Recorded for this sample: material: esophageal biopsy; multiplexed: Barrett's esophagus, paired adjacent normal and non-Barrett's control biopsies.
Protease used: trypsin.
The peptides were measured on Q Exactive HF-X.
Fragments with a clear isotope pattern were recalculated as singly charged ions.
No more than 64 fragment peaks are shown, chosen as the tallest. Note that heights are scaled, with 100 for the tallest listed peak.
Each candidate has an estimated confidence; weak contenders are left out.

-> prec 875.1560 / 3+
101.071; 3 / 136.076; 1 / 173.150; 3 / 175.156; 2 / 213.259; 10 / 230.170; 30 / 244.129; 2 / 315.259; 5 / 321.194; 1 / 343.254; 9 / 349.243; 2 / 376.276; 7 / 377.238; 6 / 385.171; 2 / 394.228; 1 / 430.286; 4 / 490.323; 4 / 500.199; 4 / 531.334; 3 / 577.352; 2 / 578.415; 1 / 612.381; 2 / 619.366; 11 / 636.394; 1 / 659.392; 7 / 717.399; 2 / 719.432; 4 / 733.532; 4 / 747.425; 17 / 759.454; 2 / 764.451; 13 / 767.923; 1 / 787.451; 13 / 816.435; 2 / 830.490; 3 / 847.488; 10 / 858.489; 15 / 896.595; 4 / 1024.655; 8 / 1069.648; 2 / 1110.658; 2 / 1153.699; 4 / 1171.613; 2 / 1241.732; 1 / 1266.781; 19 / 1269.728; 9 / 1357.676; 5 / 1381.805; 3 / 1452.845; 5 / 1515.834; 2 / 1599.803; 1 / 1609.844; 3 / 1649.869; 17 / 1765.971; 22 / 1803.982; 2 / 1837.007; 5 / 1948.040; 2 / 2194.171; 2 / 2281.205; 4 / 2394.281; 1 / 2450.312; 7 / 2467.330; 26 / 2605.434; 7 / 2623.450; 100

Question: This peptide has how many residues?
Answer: Length: 17 residues.

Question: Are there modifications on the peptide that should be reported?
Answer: Yes, report a TMT 6/10/11-plex tag on the N-terminus, a TMT 6/10/11-plex tag on K16 and a TMT 6/10/11-plex tag on K17.

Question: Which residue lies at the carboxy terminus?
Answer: Lysine, written K.

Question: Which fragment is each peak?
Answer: Q immonium at 101.071 | Y immonium at 136.076 | whole tag at 230.170 | a(1) at 315.259 | b(1) at 343.254 | y(1) at 376.276 | APSE internal at 385.171 | b(2) at 430.286 | PSEAD internal at 500.199 | b(3) at 531.334 | y(5)^2+ at 577.352 | b(4) at 659.392 | y(2) at 733.532 | a(5) at 759.454 | b(5) at 787.451 | a(6) at 830.490 | b(6) at 858.489 | y(3) at 896.595 | y(4) at 1024.655 | y(5) at 1153.699 | b(9) at 1171.613 | y(6) at 1266.781 | b(11) at 1357.676 | y(7) at 1381.805 | y(8) at 1452.845 | b(13) at 1599.803 | y(11) at 1765.971 | y(12) at 1837.007 | y(13)-NH3 at 1948.040 | y(15) at 2194.171 | y(16) at 2281.205 | p at 2623.450

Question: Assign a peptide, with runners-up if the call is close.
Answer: [TMT6plex]-ISTQQAPSEADLEQYK[TMT6plex]K[TMT6plex] (99%)

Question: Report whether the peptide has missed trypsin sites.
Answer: No cut occurred after K16, so the count is 1.

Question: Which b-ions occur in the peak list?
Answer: b1, b2, b3, b4, b5, b6, b9, b11 and b13.

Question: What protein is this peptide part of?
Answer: Sec1 family domain-containing protein 1 (SCFD1, Q8WVM8), residues 462 to 478.